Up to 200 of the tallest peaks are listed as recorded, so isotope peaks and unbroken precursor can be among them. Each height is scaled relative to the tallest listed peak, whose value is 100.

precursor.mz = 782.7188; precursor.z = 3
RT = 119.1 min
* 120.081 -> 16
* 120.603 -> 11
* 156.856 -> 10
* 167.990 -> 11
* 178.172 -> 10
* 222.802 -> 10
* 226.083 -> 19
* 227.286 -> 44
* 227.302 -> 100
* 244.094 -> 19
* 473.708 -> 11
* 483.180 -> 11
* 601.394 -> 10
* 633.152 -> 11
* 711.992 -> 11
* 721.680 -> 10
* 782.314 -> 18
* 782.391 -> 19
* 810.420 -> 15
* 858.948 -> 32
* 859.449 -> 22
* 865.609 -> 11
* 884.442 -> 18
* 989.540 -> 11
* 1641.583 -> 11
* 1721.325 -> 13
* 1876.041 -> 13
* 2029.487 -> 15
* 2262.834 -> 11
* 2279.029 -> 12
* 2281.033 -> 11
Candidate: NEDGTIPSIVADHIGVYLGC(+45.99)VK
Certainty: 0.60
Also possible: none in contention
Interpreted peaks: 226.083 b2-H2O, 244.094 b2, 810.420 y15++, 858.948 y16++, 859.449 y16++ 13C, 884.442 y8

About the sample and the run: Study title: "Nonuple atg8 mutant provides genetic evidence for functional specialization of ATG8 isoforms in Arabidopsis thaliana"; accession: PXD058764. The biological source of the sample is Arabidopsis thaliana. Conditions of this sample: strain: Col-0; material: seedlings, 7-day-old; extract: streptavidin pull-down of biotinylated proteins, on-bead trypsin digest. Proteins were proteolysed with trypsin. Run on Orbitrap Exploris 480, fragmented with HCD.